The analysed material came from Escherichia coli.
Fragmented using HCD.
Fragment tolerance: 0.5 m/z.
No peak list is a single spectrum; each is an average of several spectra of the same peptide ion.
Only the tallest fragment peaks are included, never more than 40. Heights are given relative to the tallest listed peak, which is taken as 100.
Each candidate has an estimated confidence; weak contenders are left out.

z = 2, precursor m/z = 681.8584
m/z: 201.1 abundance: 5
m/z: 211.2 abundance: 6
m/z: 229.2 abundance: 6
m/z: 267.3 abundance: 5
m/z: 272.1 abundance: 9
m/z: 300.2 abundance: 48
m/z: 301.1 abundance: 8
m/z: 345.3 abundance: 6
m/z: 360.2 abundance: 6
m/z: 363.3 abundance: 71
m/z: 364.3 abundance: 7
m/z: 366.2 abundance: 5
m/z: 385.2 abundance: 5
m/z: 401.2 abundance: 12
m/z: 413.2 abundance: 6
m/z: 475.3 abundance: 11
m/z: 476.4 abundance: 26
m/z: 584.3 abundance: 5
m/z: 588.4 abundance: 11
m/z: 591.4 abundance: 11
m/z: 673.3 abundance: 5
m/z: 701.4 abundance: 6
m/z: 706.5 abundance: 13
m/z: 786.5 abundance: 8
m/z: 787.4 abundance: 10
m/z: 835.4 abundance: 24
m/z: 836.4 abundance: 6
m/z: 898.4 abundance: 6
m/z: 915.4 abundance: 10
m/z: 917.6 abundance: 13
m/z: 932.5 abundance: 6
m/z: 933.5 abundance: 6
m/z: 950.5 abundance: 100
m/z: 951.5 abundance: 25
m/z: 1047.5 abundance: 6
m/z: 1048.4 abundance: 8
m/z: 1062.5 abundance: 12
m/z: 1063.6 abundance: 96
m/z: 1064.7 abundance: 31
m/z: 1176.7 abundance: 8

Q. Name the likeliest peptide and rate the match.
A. GEIIDEDDL(+6.02)PIK
Certainty: 99%
Other contenders: none in contention

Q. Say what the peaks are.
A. {"y8": 950.5, "y9": 1063.6, "b3": 300.2, "y9 isotope": 1064.7, "y4": 476.4, "y8 isotope": 951.5, "y7": 835.4, "y6": 706.5, "y5": 591.4, "a3": 272.1, "y10": 1176.7, "y7 isotope": 836.4, "y8-H2O": 932.5, "b4": 413.2, "a4": 385.2}